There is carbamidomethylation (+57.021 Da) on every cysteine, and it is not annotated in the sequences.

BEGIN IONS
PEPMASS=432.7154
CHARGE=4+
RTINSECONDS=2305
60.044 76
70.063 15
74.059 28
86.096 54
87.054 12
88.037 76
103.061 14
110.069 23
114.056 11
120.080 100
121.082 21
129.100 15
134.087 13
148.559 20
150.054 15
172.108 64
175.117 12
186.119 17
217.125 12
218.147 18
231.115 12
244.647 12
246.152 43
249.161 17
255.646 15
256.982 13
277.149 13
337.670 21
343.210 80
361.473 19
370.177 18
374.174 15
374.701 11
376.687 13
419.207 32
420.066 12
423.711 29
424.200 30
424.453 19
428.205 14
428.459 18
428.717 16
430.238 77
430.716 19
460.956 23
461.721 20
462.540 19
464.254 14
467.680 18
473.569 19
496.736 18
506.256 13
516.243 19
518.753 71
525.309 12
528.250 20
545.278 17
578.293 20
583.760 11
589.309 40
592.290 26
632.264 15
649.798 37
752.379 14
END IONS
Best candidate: TGHQLHTFNFDSPAR (0.99)
Modifications: none | Elemental formula: C76H110N24O23 | Bond coverage: 9 of 14 | Protein match: Eukaryotic translation initiation factor 3 subunit I (L484_004610, W9SJS4) | Position in protein: 186-200 | Observed mass: 1726.832 Da
Peaks accounted for: 175.12 -> y1, 246.15 -> y2, 343.21 -> y3, 172.11 -> y3(2+), 430.24 -> y4, 545.28 -> y5, 424.20 -> b4, 337.67 -> b6(2+), 461.72 -> b8(2+), 518.75 -> b9(2+), 592.29 -> b10(2+), 649.80 -> b11(2+), 462.54 -> b12(3+), 528.25 -> y5-17, 74.06 -> a1, 428.21 -> precursor-18(4+), 428.46 -> precursor-17(4+), 60.04 -> imm. S, 70.06 -> imm. P, 86.10 -> imm. L/I, 87.05 -> imm. N, 110.07 -> imm. H, 120.08 -> imm. F, 121.08 -> imm. F 13C

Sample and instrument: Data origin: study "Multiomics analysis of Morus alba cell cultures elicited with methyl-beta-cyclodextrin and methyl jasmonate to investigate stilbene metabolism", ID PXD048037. Species of origin: Morus alba. Sample conditions: material: suspension culture cells; extract: total protein, phenol extraction, tryptic digest; time: 24 h. Digested with trypsin. How were the spectra acquired? On 6550 iFunnel Q-TOF LC/MS, using CID.